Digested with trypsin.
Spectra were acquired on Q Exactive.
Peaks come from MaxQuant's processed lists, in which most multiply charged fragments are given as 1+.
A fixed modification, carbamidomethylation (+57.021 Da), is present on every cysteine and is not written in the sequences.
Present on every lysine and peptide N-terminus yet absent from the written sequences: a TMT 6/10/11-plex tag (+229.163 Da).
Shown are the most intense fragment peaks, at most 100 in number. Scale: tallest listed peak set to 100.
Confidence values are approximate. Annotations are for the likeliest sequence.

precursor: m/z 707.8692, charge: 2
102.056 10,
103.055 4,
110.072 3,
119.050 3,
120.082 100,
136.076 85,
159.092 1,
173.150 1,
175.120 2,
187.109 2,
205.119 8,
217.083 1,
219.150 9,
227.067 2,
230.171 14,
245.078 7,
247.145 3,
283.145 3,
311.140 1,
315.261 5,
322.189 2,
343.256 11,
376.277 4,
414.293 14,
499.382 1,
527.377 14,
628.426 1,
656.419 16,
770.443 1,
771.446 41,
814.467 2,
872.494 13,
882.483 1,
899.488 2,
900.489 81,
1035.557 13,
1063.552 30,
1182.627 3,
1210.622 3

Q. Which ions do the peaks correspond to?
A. [(205.119, "y2 +VS"), (343.256, "b1 +I"), (414.293, "b2 +A"), (527.377, "b3 +L"), (656.419, "b4 +E"), (771.446, "b5 +D"), (900.489, "b6 +E"), (1063.552, "b7 +Y"), (1210.622, "b8 +F"), (187.109, "y2-H2O"), (882.483, "b6-H2O"), (315.261, "a1"), (499.382, "a3"), (628.426, "a4"), (872.494, "a6"), (1035.557, "a7"), (1182.627, "a8"), (217.083, "int(ED-CO)"), (219.150, "int(FV-CO)"), (227.067, "int(ED-H2O)"), (245.078, "int(ED)"), (247.145, "int(FV)"), (283.145, "int(YF-CO)"), (311.140, "int(YF)"), (102.056, "immonium E"), (120.082, "immonium F"), (136.076, "immonium Y"), (230.171, "cleaved tag")]

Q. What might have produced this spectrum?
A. IALEDEYFVS - 0.99

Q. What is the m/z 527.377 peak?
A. Ion: b3. m/z: 527.377. Corresponds to the first 3 residues (IAL), charge 1+.